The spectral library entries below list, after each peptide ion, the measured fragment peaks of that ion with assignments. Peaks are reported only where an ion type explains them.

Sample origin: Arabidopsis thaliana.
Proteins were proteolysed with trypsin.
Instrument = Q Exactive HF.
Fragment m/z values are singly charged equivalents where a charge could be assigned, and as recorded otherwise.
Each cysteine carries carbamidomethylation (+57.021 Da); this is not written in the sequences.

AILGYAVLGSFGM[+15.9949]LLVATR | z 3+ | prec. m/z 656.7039
-----
<136.08, 14> immonium Y
<157.13, 75> a2
<171.11, 8> int LG
<175.12, 15> y1
<185.13, 53> b2
<185.16, 7> int VL-CO
<199.18, 6> int IL-CO
<205.07, 5> int GM[+15.9949]
<207.11, 6> int YA-CO
<213.16, 5> int VL
<221.09, 6> int GY
<227.18, 5> int IL
<235.11, 8> int YA
<276.17, 13> y2
<284.20, 4> int ILG
<292.13, 32> int GYA
<298.21, 9> b3
<318.15, 5> int GM[+15.9949]L
<334.18, 13> int LGY
<341.22, 5> int AVLG
<347.20, 61> y3
<355.23, 11> b4
<391.20, 16> int GYAV
<405.21, 27> int LGYA
<410.24, 4> y7²⁺
<446.27, 100> y4
<473.28, 6> int M[+15.9949]LLV
<490.30, 8> a5
<512.29, 5> y9²⁺
<518.30, 10> b5
<559.36, 82> y5
<561.34, 4> a6
<589.33, 16> b6
<660.41, 5> a7
<672.44, 54> y6
<688.40, 24> b7
<755.48, 8> y7-CH4SO
<801.49, 6> b8
<812.50, 28> y8-CH4SO
<819.48, 11> y7
<858.51, 6> b9
<876.50, 48> y8
<959.56, 7> y9-CH4SO
<1023.57, 15> y9
<1046.59, 7> y10-CH4SO
<1103.62, 30> y11-CH4SO
<1110.60, 11> y10
<1149.62, 38> b12
<1167.62, 48> y11
<1216.71, 15> y12-CH4SO
<1262.69, 10> y12-H2O
<1280.70, 35> y12
-----
Confidence: secure, 99%

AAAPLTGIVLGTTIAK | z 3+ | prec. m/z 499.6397
-----
<115.09, 9> a2
<129.10, 6> y1-H2O
<130.09, 4> y1-NH3
<141.10, 5> int AP-CO
<143.08, 25> b2
<143.12, 6> int GI-CO
<147.11, 8> y1
<169.10, 8> int AP
<171.11, 5> int GI
<183.15, 9> int PL-CO
<185.16, 11> int IV-CO
<201.12, 100> y2-NH3
<211.14, 8> int PL
<213.16, 4> int IV
<214.12, 6> b3
<215.14, 4> int LT
<218.15, 9> y2
<294.18, 3> int PLT-H2O
<312.19, 4> int PLT
<331.23, 4> y3
<369.21, 8> int PLTG
<371.23, 4> int TGIV
<373.21, 4> int LGTT
<432.28, 4> y4
<482.30, 11> int PLTGI
<533.33, 6> y5
<564.31, 6> b7-H2O
<572.34, 6> y6-H2O
<581.36, 5> int PLTGIV
<582.32, 16> b7
<590.35, 64> y6
<667.41, 4> a8
<685.42, 5> y7-H2O
<695.41, 16> b8
<703.43, 41> y7
<794.47, 5> b9
<802.50, 14> y8
<1073.65, 5> y11
-----
Confidence: secure, 99%

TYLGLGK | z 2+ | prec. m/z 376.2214
-----
<74.06, 16> a1
<84.08, 5> immonium K-NH3
<86.10, 37> immonium L/I
<129.10, 11> y1-H2O
<130.09, 3> y1-NH3
<136.08, 14> immonium Y
<143.12, 4> int LG-CO
<147.11, 9> y1
<171.11, 2> int LG
<186.12, 7> y2-H2O
<204.13, 24> y2
<228.13, 1> int GLG
<237.12, 100> a2
<247.11, 2> b2-H2O
<249.16, 3> int YL-CO
<265.12, 19> b2
<277.15, 1> int YL
<317.22, 7> y3
<325.70, 1> y6²⁺
<341.22, 1> int LGLG
<374.24, 26> y4
<487.32, 46> y5
<650.39, 5> y6
-----
Confidence: secure, 99%

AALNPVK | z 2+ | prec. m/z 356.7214
-----
<70.07, 38> immonium P
<72.08, 40> immonium V
<84.08, 22> immonium K-NH3
<86.10, 100> immonium L/I
<87.06, 4> immonium N
<115.09, 67> a2
<129.10, 38> y1-H2O
<130.09, 17> y1-NH3
<143.08, 50> b2
<147.11, 34> y1
<157.13, 5> int AL-CO
<169.13, 5> int PV-CO
<185.13, 4> int AL
<197.13, 15> int PV
<200.14, 4> int LN-CO
<228.13, 13> int LN
<343.23, 53> y3
<440.25, 4> y4-NH3
<457.28, 28> y4
<570.36, 42> y5
<641.40, 16> y6
-----
Confidence: probable, 95%

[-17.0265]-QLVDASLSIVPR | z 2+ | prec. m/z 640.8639
-----
<101.07, 5> immonium Q
<159.08, 7> int AS
<173.13, 6> int SL-CO
<175.12, 30> y1
<187.07, 5> int DA
<187.11, 5> int VD-CO
<197.13, 11> a2
<201.12, 10> int SL
<215.10, 33> int VD
<225.12, 7> b2
<255.14, 13> y2-NH3
<256.09, 11> int DAS-H2O
<272.17, 100> y2
<274.10, 9> int DAS
<286.14, 12> int VDA
<296.20, 19> a3
<324.19, 38> b3
<371.24, 60> y3
<411.22, 5> a4
<439.22, 91> b4
<484.32, 24> y4
<571.36, 100> y5
<579.28, 37> b6-H2O
<597.29, 20> b6
<684.44, 59> y6
<692.36, 10> b7-H2O
<771.47, 92> y7
<779.39, 11> b8-H2O
<842.51, 29> y8
<957.54, 46> y9
-----
Confidence: secure, 99%